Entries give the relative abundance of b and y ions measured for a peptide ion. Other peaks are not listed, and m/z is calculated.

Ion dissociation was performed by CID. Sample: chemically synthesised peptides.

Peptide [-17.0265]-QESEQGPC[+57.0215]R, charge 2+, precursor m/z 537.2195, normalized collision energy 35
175.119;6 y_1
241.082;2 b_2
309.145;2 y_5²⁺
328.114;5 b_3
335.150;2 y_2
373.666;4 y_6²⁺
417.182;20 y_7²⁺
432.202;31 y_3
457.157;25 b_4
481.703;2 y_8²⁺
489.224;100 y_4
585.215;40 b_5
617.282;43 y_5
642.237;23 b_6
739.289;1 b_7
746.325;2 y_6
899.320;12 b_8

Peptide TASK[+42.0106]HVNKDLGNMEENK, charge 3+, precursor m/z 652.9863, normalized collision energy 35
261.156;15 y_2
284.148;3 b_5²⁺
382.666;3 y_6²⁺
390.198;11 y_3
411.177;3 y_7²⁺
454.751;17 b_8²⁺
467.719;8 y_8²⁺
512.265;71 b_9²⁺
519.241;19 y_4
525.232;7 y_9²⁺
567.289;6 b_5
568.807;69 b_10²⁺
589.280;15 y_10²⁺
597.317;16 b_11²⁺
646.301;9 y_11²⁺
666.357;1 b_6
695.835;3 y_12²⁺
719.859;23 b_13²⁺
764.324;24 y_6
780.400;2 b_7
784.380;18 b_14²⁺
821.346;90 y_7
848.902;16 b_15²⁺
849.417;37 y_14²⁺
892.933;100 y_15²⁺
905.923;29 b_16²⁺
908.495;4 b_8
928.452;5 y_16²⁺
934.430;32 y_8
1023.522;9 b_9
1049.457;20 y_9
1136.606;3 b_10
1177.552;2 y_10

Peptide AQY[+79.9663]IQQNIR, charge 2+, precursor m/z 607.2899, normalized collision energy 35
175.119;4 y_1
200.103;16 b_2
265.656;2 y_4²⁺
288.203;14 y_2
329.685;1 y_5²⁺
402.246;42 y_3
443.133;61 b_3
507.742;6 y_7²⁺
530.305;58 y_4
556.217;61 b_4
571.771;41 y_8²⁺
658.363;83 y_5
684.275;29 b_5
771.447;63 y_6
812.334;20 b_6
926.377;10 b_7
1014.477;100 y_7
1039.461;16 b_8

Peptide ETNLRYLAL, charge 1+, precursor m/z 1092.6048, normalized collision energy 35
345.140;2 b_3
458.225;2 b_4
614.326;28 b_5
635.388;5 y_5
748.472;11 y_6
777.389;11 b_6
862.515;13 y_7
890.473;10 b_7
961.510;48 b_8
963.562;100 y_8

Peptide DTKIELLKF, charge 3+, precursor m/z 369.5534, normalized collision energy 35
166.086;14 y_1
204.136;4 y_3²⁺
217.082;11 b_2
260.678;21 y_4²⁺
294.181;25 y_2
325.200;7 y_5²⁺
345.177;4 b_3
350.697;100 b_6²⁺
407.265;48 y_3
445.789;46 y_7²⁺
458.261;5 b_4
471.287;7 b_8²⁺
496.313;9 y_8²⁺
520.349;25 y_4
587.304;21 b_5
700.388;2 b_6

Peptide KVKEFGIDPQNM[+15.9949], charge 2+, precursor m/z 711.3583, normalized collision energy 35
280.096;6 y_2
356.266;2 b_3
408.155;2 y_3
485.308;2 b_4
505.208;78 y_4
507.785;1 b_9²⁺
571.814;2 b_10²⁺
597.777;3 y_10²⁺
620.234;27 y_5
628.835;19 b_11²⁺
632.377;7 b_5
647.311;8 y_11²⁺
689.398;11 b_6
790.340;5 y_7
802.482;24 b_7
917.509;100 b_8
937.408;4 y_8
1014.562;1 b_9
1066.451;2 y_9
1142.620;6 b_10
1194.546;4 y_10
1256.663;2 b_11

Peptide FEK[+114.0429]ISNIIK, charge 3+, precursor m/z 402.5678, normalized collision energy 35
130.602;5 y_2²⁺
147.113;14 y_1
187.144;2 y_3²⁺
244.166;4 y_4²⁺
260.197;36 y_2
277.118;44 b_2
287.682;17 y_5²⁺
316.674;35 b_4²⁺
344.224;8 y_6²⁺
360.190;19 b_5²⁺
373.281;21 y_3
417.211;11 b_6²⁺
465.293;87 y_7²⁺
473.753;17 b_7²⁺
487.324;35 y_4
519.256;12 b_3
529.814;11 y_8²⁺
530.295;12 b_8²⁺
574.356;100 y_5
632.340;14 b_4
687.440;8 y_6
719.372;3 b_5
833.415;3 b_6
929.578;3 y_7
946.499;4 b_7

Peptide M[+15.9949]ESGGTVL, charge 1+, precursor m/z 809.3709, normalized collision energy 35
277.085;6 b_2
364.117;6 b_3
446.261;3 y_5
478.160;6 b_5
533.293;13 y_6
579.208;29 b_6
678.276;100 b_7

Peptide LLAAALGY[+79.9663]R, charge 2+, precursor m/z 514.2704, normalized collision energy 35
175.119;4 y_1
227.175;20 b_2
294.631;4 y_4²⁺
298.213;16 b_3
330.149;3 y_5²⁺
365.668;2 y_6²⁺
369.250;15 b_4
401.186;22 y_7²⁺
418.149;11 y_2
440.287;34 b_5
457.728;9 y_8²⁺
475.170;100 y_3
553.371;53 b_6
588.254;40 y_4
610.392;6 b_7
659.291;35 y_5
730.328;20 y_6
801.365;61 y_7
853.422;4 b_8
914.450;13 y_8

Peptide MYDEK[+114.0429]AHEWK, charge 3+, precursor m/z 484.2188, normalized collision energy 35
295.111;5 b_2
333.192;7 y_2
410.138;2 b_3
456.738;3 y_6²⁺
462.235;3 y_3
521.259;4 y_7²⁺
559.732;9 b_8²⁺
578.773;87 y_8²⁺
599.294;2 y_4
652.772;1 b_9²⁺
660.304;100 y_9²⁺
670.331;2 y_5

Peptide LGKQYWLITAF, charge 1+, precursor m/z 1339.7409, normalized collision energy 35
427.266;1 b_4
590.330;1 b_5
776.409;8 b_6
889.493;21 b_7
1002.577;58 b_8
1103.625;34 b_9
1169.635;3 y_9
1174.662;100 b_10
1226.657;2 y_10